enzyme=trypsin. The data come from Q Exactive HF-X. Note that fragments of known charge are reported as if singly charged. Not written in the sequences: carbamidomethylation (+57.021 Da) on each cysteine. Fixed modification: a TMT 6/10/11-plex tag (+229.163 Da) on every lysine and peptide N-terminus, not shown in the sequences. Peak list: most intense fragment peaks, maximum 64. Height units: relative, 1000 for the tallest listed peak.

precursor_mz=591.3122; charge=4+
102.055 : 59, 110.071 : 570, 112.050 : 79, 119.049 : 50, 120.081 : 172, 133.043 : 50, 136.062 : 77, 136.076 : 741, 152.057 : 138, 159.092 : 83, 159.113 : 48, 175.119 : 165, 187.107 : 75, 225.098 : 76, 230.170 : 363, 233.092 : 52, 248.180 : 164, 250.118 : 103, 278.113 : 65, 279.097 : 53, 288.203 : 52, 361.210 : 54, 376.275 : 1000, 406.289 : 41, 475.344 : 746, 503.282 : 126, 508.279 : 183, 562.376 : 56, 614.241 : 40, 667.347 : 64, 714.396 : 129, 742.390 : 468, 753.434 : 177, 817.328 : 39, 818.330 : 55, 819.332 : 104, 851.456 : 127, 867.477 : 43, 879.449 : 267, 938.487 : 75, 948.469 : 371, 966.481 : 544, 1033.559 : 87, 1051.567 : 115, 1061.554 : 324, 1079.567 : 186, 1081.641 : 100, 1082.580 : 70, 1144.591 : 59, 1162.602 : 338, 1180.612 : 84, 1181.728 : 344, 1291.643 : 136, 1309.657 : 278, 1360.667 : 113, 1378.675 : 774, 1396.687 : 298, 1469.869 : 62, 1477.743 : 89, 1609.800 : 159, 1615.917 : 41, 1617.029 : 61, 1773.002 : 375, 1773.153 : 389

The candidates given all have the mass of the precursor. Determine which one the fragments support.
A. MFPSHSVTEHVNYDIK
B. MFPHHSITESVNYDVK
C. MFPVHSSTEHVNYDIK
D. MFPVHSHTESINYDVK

Select B (MFPHHSITESVNYDVK).

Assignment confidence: secure, 99%
Peak annotations: 102.055 [Imm-E], 110.071 [Imm-H], 120.081 [Imm-F], 136.076 [Imm-Y], 159.113 [SV-CO internal], 187.107 [SV internal], 225.098 [HS internal], 230.170 [cleaved tag], 250.118 [NY-CO internal], 278.113 [NY internal], 279.097 [YD internal], 361.210 [b1], 376.275 [y1], 475.344 [y2], 508.279 [b2], 714.396 [a4], 742.390 [b4], 753.434 [y4], 851.456 [a5], 867.477 [y5], 879.449 [b5], 938.487 [a6], 948.469 [b6-H2O], 966.481 [b6], 1051.567 [a7], 1061.554 [b7-H2O], 1079.567 [b7], 1162.602 [b8-H2O], 1180.612 [b8], 1291.643 [b9-H2O], 1309.657 [b9], 1378.675 [b10-H2O], 1396.687 [b10], 1477.743 [b11-H2O], 1609.800 [b12]